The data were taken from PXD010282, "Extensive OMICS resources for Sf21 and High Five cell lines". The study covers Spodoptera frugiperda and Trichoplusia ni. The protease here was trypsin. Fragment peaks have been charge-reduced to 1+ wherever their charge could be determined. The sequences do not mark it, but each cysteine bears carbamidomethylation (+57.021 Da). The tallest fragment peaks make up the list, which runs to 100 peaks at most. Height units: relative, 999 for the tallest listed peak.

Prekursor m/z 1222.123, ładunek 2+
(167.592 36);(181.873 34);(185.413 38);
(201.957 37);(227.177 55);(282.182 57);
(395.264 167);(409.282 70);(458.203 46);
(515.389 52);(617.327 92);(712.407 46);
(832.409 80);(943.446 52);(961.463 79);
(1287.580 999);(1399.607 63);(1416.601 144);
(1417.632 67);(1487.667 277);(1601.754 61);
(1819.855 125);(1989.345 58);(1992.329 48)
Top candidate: ILLSVVSMLAEPNDESGANVDAAK
Match probability: 90%
Next best: nothing close
Mods: none; Bonds covered: 7 of 23; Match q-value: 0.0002; Precursor neutral mass: 2442.231 Da; Order not fixed by the main ion series: L3-L9, P12-D14, S16-A18, N19-K24
What each peak is:
mz,ion
1287.580,y13
1487.667,y15
1416.601,y14
617.327,y6
832.409,y9
961.463,y10
409.282,b4-H2O
1399.607,y14-NH3
227.177,b2
943.446,y10-H2O